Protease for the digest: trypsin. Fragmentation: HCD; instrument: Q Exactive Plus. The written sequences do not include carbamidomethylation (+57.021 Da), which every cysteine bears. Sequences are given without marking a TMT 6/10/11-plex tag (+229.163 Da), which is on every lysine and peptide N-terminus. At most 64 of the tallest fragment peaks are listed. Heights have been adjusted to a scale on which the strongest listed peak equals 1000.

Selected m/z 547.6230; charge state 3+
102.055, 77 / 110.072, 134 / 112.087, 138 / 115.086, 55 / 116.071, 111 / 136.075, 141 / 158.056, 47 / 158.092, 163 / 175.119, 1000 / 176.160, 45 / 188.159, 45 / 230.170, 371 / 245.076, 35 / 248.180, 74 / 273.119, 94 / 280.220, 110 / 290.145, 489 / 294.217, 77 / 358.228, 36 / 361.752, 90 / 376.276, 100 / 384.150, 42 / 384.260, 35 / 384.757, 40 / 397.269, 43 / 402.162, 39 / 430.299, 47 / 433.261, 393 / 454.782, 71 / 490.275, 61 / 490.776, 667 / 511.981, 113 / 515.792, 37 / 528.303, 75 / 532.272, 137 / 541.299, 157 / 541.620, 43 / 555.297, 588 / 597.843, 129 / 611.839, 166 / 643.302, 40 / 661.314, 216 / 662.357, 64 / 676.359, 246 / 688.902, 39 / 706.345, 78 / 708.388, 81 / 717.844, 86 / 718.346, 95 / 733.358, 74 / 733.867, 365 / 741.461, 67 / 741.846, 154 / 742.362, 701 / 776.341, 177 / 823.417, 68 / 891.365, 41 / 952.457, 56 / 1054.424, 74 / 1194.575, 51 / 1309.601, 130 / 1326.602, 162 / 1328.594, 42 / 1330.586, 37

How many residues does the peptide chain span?
9 amino acid residues.

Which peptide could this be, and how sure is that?
KYDDELEDR 99%

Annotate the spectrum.
immonium E	102.06
immonium R-17	112.09
immonium Y	136.08
y1-17	158.09
y1	175.12
cleaved tag	230.17
int DE	245.08
y2-17	273.12
y2	290.15
b1^2	294.22
y3-17	402.16
b3^2	433.26
b4^2	490.78
y4	532.27
parent-18^3	541.62
b5^2	555.30
b6^2	611.84
y5-18	643.30
y5	661.31
b7^2	676.36
b8^2	733.87
y6	776.34
y7	891.37
y8	1054.42

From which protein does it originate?
Transgelin (TAGLN, P19966), residues 21 to 29.